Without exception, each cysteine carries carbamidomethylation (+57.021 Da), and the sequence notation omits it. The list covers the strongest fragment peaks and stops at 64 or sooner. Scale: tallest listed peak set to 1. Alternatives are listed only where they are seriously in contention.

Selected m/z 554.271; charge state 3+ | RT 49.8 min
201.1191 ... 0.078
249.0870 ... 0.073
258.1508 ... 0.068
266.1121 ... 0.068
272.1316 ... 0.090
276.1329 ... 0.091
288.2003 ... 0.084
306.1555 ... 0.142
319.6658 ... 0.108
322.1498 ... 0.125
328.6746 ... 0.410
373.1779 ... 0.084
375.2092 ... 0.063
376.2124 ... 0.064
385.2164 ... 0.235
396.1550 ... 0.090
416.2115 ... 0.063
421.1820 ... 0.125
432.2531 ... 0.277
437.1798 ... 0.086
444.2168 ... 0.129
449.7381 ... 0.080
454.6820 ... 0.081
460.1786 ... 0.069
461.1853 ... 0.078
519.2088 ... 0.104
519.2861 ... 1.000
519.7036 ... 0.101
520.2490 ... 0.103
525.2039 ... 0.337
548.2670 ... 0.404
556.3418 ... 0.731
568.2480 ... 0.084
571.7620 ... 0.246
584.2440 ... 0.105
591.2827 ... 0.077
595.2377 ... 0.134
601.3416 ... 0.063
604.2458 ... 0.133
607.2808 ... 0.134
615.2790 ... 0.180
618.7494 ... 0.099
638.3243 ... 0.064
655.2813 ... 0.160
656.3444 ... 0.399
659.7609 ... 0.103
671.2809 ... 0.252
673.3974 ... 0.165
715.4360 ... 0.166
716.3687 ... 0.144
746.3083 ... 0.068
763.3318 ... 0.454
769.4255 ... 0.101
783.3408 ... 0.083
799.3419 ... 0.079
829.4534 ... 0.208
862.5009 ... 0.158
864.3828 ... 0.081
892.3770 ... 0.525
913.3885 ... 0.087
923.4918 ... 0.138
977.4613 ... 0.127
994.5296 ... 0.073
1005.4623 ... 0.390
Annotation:
y5 519.2861
b8 892.3770
b7 763.3318
y6²⁺ 328.6746
prec-H2O³⁺ 548.2670
y6 656.3444
b9 1005.4623
y4 432.2531
b10²⁺ 571.7620
y7²⁺ 385.2164
b11²⁺ 615.2790
b4 444.2168
a9 977.4613
y6-H2O²⁺ 319.6658
y7 769.4255
internal-AFG 276.1329
b2 272.1316
b3 373.1779
a8 864.3828
y8²⁺ 449.7381
b5 591.2827
b7-NH3 746.3083
y6-H2O 638.3243
y7-H2O²⁺ 376.2124
Rank 1: RDTAFGDELHSLSGR
Conf.: 0.99
PTMs: none | Chemical formula: C69H109N23O25 | Cleavages seen: 9 of 14 | Organism: Pseudomonas phage | Precursor neutral mass: 1659.791 Da

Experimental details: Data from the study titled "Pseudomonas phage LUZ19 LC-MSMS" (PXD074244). The sample is from Pseudomonas phage LUZ19. Cleaved with trypsin. The mass spectrometer used for acquisition was impact II.